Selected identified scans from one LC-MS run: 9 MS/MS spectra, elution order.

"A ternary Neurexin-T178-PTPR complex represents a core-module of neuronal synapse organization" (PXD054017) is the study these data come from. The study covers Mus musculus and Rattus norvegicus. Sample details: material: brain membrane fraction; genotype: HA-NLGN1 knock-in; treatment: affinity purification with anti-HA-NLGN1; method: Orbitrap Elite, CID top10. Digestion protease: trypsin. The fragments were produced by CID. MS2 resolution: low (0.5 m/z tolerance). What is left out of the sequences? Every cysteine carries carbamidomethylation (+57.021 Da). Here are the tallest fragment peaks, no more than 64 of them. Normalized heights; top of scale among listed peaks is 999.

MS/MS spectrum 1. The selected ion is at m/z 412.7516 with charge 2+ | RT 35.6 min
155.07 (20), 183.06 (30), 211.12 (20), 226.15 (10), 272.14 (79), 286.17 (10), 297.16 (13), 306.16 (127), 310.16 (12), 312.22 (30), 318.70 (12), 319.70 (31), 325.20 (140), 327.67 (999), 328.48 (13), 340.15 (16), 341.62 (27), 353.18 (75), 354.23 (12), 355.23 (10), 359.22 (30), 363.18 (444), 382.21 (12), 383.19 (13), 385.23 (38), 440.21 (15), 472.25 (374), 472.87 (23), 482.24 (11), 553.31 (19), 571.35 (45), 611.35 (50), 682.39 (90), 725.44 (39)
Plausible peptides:
* TAVAPLPR: 85%
* TVAPALPR: 5%
Annotation under the best match:
155.07 20 ?
183.06 30 ?
211.12 20 ?
226.15 10 ?
272.14 79 ?
286.17 10 ?
297.16 13 ?
306.16 127 ?
310.16 12 ?
312.22 30 ?
318.70 12 ?
319.70 31 ?
325.20 140 b4-H2O+
327.67 999 ?
328.48 13 ?
340.15 16 ?
341.62 27 ?
353.18 75 ?
354.23 12 ?
355.23 10 ?
359.22 30 ?
363.18 444 ?
382.21 12 ?
383.19 13 ?
385.23 38 y3+
440.21 15 b5+
472.25 374 ?
472.87 23 ?
482.24 11 ?
553.31 19 ?
571.35 45 ?
611.35 50 ?
682.39 90 ?
725.44 39 ?

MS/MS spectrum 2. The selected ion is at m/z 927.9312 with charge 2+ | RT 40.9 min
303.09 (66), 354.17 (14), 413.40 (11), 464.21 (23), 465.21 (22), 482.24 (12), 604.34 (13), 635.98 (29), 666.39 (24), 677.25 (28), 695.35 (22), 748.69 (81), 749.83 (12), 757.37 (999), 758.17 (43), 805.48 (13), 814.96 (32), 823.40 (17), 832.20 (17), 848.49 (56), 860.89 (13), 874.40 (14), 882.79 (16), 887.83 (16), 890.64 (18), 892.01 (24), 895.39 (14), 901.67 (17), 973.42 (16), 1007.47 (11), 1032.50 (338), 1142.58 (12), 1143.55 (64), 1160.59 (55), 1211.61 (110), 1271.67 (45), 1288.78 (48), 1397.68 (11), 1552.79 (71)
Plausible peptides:
* [-17.0265]-QDDPKQQPSPFSVDQR: 99%
Annotation:
303.09 66 y2+
354.17 14 ?
413.40 11 ?
464.21 23 ?
465.21 22 ?
482.24 12 ?
604.34 13 y5+
635.98 29 y11-H2O++
666.39 24 ?
677.25 28 b6-H2O+
695.35 22 b6+
748.69 81 y13-H2O++
749.83 12 ?
757.37 999 y13++
758.17 43 ?
805.48 13 ?
814.96 32 y14++
823.40 17 b7+
832.20 17 ?
848.49 56 y7+
860.89 13 ?
874.40 14 ?
882.79 16 ?
887.83 16 ?
890.64 18 ?
892.01 24 ?
895.39 14 ?
901.67 17 ?
973.42 16 ?
1007.47 11 b9+
1032.50 338 y9+
1142.58 12 y10-H2O+
1143.55 64 y10-NH3+
1160.59 55 y10+
1211.61 110 ?
1271.67 45 y11-NH3+
1288.78 48 y11+
1397.68 11 ?
1552.79 71 b14+

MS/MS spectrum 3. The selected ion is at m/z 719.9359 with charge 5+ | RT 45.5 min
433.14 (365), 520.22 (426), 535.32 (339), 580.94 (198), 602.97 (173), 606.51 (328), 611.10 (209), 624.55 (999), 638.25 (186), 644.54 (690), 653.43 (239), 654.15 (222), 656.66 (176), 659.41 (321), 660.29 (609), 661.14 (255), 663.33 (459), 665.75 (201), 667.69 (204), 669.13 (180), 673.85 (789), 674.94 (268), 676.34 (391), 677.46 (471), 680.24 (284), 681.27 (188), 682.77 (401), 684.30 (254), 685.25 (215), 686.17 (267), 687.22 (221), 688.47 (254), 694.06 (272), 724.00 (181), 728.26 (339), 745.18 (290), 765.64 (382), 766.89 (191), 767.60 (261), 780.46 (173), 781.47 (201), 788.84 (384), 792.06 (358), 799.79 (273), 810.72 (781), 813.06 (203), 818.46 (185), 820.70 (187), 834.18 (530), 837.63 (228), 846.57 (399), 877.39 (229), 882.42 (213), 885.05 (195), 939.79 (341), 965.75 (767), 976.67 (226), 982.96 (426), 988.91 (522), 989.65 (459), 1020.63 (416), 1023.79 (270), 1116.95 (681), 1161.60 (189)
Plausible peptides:
* TLLEGEESRM[+15.9949]SGECAPNVSVSVSTSHTTISGGGSR: 90%
Annotation:
433.14 365 y5+
520.22 426 y6+
535.32 339 ?
580.94 198 y12++
602.97 173 ?
606.51 328 ?
611.10 209 ?
624.55 999 ?
638.25 186 ?
644.54 690 ?
653.43 239 ?
654.15 222 b12++
656.66 176 ?
659.41 321 ?
660.29 609 ?
661.14 255 ?
663.33 459 ?
665.75 201 ?
667.69 204 ?
669.13 180 ?
673.85 789 ?
674.94 268 ?
676.34 391 ?
677.46 471 ?
680.24 284 ?
681.27 188 ?
682.77 401 ?
684.30 254 ?
685.25 215 ?
686.17 267 ?
687.22 221 ?
688.47 254 ?
694.06 272 ?
724.00 181 ?
728.26 339 ?
745.18 290 ?
765.64 382 ?
766.89 191 y16++
767.60 261 ?
780.46 173 ?
781.47 201 ?
788.84 384 ?
792.06 358 ?
799.79 273 ?
810.72 781 y17++
813.06 203 ?
818.46 185 y9-NH3+
820.70 187 ?
834.18 530 b15++
837.63 228 ?
846.57 399 ?
877.39 229 ?
882.42 213 b16++
885.05 195 ?
939.79 341 b17++
965.75 767 y20++
976.67 226 ?
982.96 426 ?
988.91 522 b18++
989.65 459 ?
1020.63 416 ?
1023.79 270 ?
1116.95 681 ?
1161.60 189 ?

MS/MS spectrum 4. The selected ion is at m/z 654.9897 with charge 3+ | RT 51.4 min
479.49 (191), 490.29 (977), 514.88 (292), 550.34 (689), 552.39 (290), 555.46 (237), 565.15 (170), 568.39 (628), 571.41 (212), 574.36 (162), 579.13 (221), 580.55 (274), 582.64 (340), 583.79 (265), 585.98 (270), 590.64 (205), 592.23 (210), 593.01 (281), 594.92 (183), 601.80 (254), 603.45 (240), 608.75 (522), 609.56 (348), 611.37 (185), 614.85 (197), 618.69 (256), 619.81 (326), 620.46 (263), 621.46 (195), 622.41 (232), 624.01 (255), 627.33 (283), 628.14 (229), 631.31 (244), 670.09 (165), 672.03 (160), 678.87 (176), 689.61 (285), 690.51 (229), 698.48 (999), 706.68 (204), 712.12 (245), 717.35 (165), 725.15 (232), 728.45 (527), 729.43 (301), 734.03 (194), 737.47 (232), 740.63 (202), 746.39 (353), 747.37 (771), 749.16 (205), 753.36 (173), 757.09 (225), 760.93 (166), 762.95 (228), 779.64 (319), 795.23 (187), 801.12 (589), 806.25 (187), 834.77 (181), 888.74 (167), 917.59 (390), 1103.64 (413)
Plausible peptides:
* GGGGPGGGAPGGPGLGLGSLGEER: 90%
Annotation:
479.49 191 ?
490.29 977 y4+
514.88 292 ?
550.34 689 b9-H2O+
552.39 290 b16++
555.46 237 ?
565.15 170 ?
568.39 628 b9+
571.41 212 ?
574.36 162 ?
579.13 221 ?
580.55 274 ?
582.64 340 ?
583.79 265 ?
585.98 270 ?
590.64 205 ?
592.23 210 ?
593.01 281 y12++
594.92 183 ?
601.80 254 ?
603.45 240 y5+
608.75 522 b17++
609.56 348 ?
611.37 185 ?
614.85 197 ?
618.69 256 ?
619.81 326 ?
620.46 263 ?
621.46 195 ?
622.41 232 ?
624.01 255 ?
627.33 283 ?
628.14 229 ?
631.31 244 ?
670.09 165 ?
672.03 160 ?
678.87 176 ?
689.61 285 ?
690.51 229 ?
698.48 999 y15++
706.68 204 ?
712.12 245 ?
717.35 165 ?
725.15 232 ?
728.45 527 b20-H2O++
729.43 301 ?
734.03 194 y16++
737.47 232 b20++
740.63 202 ?
746.39 353 ?
747.37 771 y7+
749.16 205 ?
753.36 173 ?
757.09 225 ?
760.93 166 ?
762.95 228 ?
779.64 319 ?
795.23 187 ?
801.12 589 ?
806.25 187 ?
834.77 181 ?
888.74 167 ?
917.59 390 y9+
1103.64 413 b16+

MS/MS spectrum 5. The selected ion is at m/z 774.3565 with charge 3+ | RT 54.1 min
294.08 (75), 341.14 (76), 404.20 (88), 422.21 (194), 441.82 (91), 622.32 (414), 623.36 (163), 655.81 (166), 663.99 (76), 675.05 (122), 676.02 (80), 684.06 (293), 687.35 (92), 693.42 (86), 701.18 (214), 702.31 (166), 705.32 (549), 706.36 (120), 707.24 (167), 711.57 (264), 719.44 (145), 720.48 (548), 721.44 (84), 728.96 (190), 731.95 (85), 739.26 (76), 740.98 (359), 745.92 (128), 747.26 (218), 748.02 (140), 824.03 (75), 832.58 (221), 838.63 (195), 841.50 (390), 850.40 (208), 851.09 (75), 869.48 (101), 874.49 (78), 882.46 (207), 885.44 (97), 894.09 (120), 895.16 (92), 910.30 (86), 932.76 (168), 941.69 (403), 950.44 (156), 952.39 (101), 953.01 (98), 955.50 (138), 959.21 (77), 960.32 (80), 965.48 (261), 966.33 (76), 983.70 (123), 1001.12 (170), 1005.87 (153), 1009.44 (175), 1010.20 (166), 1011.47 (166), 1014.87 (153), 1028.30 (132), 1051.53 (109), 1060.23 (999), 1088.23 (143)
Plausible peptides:
* TTTNDLTHAPEEEIM[+15.9949]SLQM[+15.9949]K: 99%
Annotation:
294.08 75 y2+
341.14 76 ?
404.20 88 y3-H2O+
422.21 194 y3+
441.82 91 y7++
622.32 414 y5+
623.36 163 y5+ 13C
655.81 166 b12++
663.99 76 ?
675.05 122 ?
676.02 80 ?
684.06 293 y11++
687.35 92 ?
693.42 86 ?
701.18 214 ?
702.31 166 ?
705.32 549 ?
706.36 120 ?
707.24 167 ?
711.57 264 ?
719.44 145 y12++
720.48 548 b13++
721.44 84 ?
728.96 190 ?
731.95 85 ?
739.26 76 ?
740.98 359 y19+++
745.92 128 ?
747.26 218 b7+
748.02 140 ?
824.03 75 ?
832.58 221 ?
838.63 195 y14++
841.50 390 b15-H2O++
850.40 208 b15++
851.09 75 ?
869.48 101 ?
874.49 78 ?
882.46 207 y7+
885.44 97 ?
894.09 120 b16++
895.16 92 ?
910.30 86 ?
932.76 168 ?
941.69 403 b17-H2O++
950.44 156 b17++
952.39 101 y16++
953.01 98 ?
955.50 138 b9+
959.21 77 ?
960.32 80 ?
965.48 261 ?
966.33 76 ?
983.70 123 ?
1001.12 170 ?
1005.87 153 ?
1009.44 175 y17++
1010.20 166 ?
1011.47 166 y8+
1014.87 153 ?
1028.30 132 ?
1051.53 109 ?
1060.23 999 y18++
1088.23 143 b19++

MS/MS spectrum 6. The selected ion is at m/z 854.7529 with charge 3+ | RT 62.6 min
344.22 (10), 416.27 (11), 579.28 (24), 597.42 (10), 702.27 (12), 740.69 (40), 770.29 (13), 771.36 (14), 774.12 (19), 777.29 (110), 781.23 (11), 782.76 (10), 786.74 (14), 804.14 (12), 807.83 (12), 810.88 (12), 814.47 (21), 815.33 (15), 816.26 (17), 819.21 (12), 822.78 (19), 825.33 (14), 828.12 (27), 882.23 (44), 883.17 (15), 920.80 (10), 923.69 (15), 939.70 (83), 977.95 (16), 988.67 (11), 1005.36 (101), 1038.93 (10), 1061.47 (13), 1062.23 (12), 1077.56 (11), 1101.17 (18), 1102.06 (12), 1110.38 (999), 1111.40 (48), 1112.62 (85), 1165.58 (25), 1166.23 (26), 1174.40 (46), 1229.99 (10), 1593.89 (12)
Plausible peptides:
* NTQPIMDTDGSYFIYSKLNVQK: 90%
Annotation:
344.22 10 ?
416.27 11 ?
579.28 24 ?
597.42 10 ?
702.27 12 ?
740.69 40 y19+++
770.29 13 ?
771.36 14 ?
774.12 19 ?
777.29 110 y20-H2O+++
781.23 11 ?
782.76 10 ?
786.74 14 ?
804.14 12 ?
807.83 12 ?
810.88 12 ?
814.47 21 ?
815.33 15 ?
816.26 17 ?
819.21 12 ?
822.78 19 ?
825.33 14 ?
828.12 27 ?
882.23 44 y15++
883.17 15 ?
920.80 10 ?
923.69 15 ?
939.70 83 y16++
977.95 16 ?
988.67 11 ?
1005.36 101 y17++
1038.93 10 ?
1061.47 13 ?
1062.23 12 ?
1077.56 11 ?
1101.17 18 ?
1102.06 12 ?
1110.38 999 y19++
1111.40 48 ?
1112.62 85 ?
1165.58 25 ?
1166.23 26 ?
1174.40 46 y20++
1229.99 10 ?
1593.89 12 ?

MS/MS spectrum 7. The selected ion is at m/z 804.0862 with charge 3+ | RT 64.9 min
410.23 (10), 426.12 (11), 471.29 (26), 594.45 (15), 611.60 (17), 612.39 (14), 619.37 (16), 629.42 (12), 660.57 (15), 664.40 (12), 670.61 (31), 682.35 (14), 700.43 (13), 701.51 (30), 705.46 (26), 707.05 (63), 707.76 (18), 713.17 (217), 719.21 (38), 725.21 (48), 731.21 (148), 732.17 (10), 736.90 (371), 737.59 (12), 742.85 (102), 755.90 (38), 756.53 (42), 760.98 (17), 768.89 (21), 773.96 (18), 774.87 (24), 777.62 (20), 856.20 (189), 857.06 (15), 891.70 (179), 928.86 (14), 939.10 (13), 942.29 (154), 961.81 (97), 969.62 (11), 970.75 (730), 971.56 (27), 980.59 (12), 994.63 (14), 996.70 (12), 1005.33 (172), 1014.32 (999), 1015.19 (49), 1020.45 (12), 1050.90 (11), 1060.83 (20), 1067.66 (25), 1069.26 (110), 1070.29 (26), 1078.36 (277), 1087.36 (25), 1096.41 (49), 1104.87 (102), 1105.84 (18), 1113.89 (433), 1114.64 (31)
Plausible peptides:
* AIAQSGTALSSWAVSFQPAKYAR: 99%
Annotation:
410.23 10 ?
426.12 11 ?
471.29 26 b5+
594.45 15 ?
611.60 17 ?
612.39 14 ?
619.37 16 ?
629.42 12 ?
660.57 15 ?
664.40 12 ?
670.61 31 ?
682.35 14 ?
700.43 13 ?
701.51 30 ?
705.46 26 y6+
707.05 63 b15-H2O++
707.76 18 ?
713.17 217 ?
719.21 38 y20+++
725.21 48 ?
731.21 148 ?
732.17 10 ?
736.90 371 y21-H2O+++
737.59 12 ?
742.85 102 y21+++
755.90 38 y13++
756.53 42 ?
760.98 17 ?
768.89 21 ?
773.96 18 ?
774.87 24 ?
777.62 20 ?
856.20 189 y15++
857.06 15 ?
891.70 179 y16++
928.86 14 ?
939.10 13 ?
942.29 154 y17++
961.81 97 y18-H2O++ or y18-NH3++
969.62 11 ?
970.75 730 y18++
971.56 27 ?
980.59 12 ?
994.63 14 ?
996.70 12 ?
1005.33 172 y19-H2O++ or y19-NH3++
1014.32 999 y19++
1015.19 49 ?
1020.45 12 ?
1050.90 11 ?
1060.83 20 ?
1067.66 25 y9+
1069.26 110 y20-H2O++
1070.29 26 ?
1078.36 277 y20++
1087.36 25 ?
1096.41 49 ?
1104.87 102 y21-H2O++ or y21-NH3++
1105.84 18 ?
1113.89 433 y21++
1114.64 31 ?

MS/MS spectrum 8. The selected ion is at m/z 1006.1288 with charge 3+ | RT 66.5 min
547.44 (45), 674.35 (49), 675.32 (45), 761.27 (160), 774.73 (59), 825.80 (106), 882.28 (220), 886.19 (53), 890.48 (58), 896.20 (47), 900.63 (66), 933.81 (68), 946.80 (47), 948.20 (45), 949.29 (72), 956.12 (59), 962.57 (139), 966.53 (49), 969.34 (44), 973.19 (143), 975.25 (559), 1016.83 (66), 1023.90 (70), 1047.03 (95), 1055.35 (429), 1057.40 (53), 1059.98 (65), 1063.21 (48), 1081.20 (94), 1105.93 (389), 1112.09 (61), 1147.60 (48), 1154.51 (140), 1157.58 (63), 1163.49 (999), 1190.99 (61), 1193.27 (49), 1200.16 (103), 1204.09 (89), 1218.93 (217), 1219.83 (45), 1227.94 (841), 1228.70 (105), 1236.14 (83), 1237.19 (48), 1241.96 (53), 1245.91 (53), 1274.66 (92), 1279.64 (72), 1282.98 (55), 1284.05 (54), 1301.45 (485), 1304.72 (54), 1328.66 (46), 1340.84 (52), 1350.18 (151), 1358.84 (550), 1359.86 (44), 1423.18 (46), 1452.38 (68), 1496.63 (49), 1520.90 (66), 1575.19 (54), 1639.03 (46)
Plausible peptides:
* GGGEDFEDTCGELEFQNDEIVKTISVK: 99%
Annotation:
547.44 45 y5+
674.35 49 ?
675.32 45 ?
761.27 160 y13++
774.73 59 ?
825.80 106 y14++
882.28 220 y15++
886.19 53 ?
890.48 58 ?
896.20 47 ?
900.63 66 ?
933.81 68 ?
946.80 47 y16++
948.20 45 ?
949.29 72 ?
956.12 59 ?
962.57 139 ?
966.53 49 ?
969.34 44 ?
973.19 143 ?
975.25 559 y17++
1016.83 66 y9+
1023.90 70 ?
1047.03 95 ?
1055.35 429 y18++
1057.40 53 ?
1059.98 65 ?
1063.21 48 ?
1081.20 94 ?
1105.93 389 y19++
1112.09 61 ?
1147.60 48 ?
1154.51 140 y20-NH3++ or y20-H2O++
1157.58 63 ?
1163.49 999 y20++
1190.99 61 ?
1193.27 49 ?
1200.16 103 ?
1204.09 89 ?
1218.93 217 y21-H2O++ or y21-NH3++
1219.83 45 ?
1227.94 841 y21++
1228.70 105 ?
1236.14 83 ?
1237.19 48 ?
1241.96 53 ?
1245.91 53 ?
1274.66 92 ?
1279.64 72 ?
1282.98 55 ?
1284.05 54 ?
1301.45 485 y22++
1304.72 54 ?
1328.66 46 ?
1340.84 52 ?
1350.18 151 ?
1358.84 550 y23++
1359.86 44 ?
1423.18 46 y24++
1452.38 68 ?
1496.63 49 b14+
1520.90 66 y13+
1575.19 54 ?
1639.03 46 ?

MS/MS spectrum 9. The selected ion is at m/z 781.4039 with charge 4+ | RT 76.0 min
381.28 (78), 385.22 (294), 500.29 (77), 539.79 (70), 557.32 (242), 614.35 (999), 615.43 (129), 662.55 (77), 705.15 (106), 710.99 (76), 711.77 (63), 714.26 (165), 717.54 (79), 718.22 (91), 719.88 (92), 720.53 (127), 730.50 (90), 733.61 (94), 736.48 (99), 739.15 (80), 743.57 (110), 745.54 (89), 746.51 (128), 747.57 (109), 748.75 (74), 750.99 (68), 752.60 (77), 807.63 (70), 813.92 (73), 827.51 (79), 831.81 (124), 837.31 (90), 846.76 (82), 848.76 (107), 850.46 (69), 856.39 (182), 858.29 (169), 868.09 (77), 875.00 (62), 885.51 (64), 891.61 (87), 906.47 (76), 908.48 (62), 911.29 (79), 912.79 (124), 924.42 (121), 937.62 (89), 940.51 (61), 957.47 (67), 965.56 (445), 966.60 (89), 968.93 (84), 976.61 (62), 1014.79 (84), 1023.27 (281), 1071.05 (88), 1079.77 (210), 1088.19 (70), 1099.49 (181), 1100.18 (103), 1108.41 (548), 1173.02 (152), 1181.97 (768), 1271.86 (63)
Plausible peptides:
* GNYGLLDLIQALRWTSENIGFFGGDPLR: 99%
Annotation:
381.28 78 y7++
385.22 294 y3+
500.29 77 y4+
539.79 70 y10++
557.32 242 y5+
614.35 999 y6+
615.43 129 y6+ 13C
662.55 77 ?
705.15 106 ?
710.99 76 ?
711.77 63 ?
714.26 165 ?
717.54 79 ?
718.22 91 ?
719.88 92 ?
720.53 127 ?
730.50 90 ?
733.61 94 ?
736.48 99 ?
739.15 80 ?
743.57 110 ?
745.54 89 ?
746.51 128 y14-H2O++
747.57 109 ?
748.75 74 ?
750.99 68 ?
752.60 77 ?
807.63 70 b14++
813.92 73 ?
827.51 79 ?
831.81 124 ?
837.31 90 ?
846.76 82 ?
848.76 107 y15++
850.46 69 ?
856.39 182 ?
858.29 169 b15++
868.09 77 ?
875.00 62 ?
885.51 64 ?
891.61 87 ?
906.47 76 ?
908.48 62 y8+
911.29 79 y24+++
912.79 124 ?
924.42 121 ?
937.62 89 ?
940.51 61 ?
957.47 67 ?
965.56 445 y9+
966.60 89 y9+ 13C
968.93 84 ?
976.61 62 ?
1014.79 84 ?
1023.27 281 b18++
1071.05 88 ?
1079.77 210 b19++
1088.19 70 ?
1099.49 181 ?
1100.18 103 ?
1108.41 548 b20++
1173.02 152 ?
1181.97 768 b21++
1271.86 63 b12+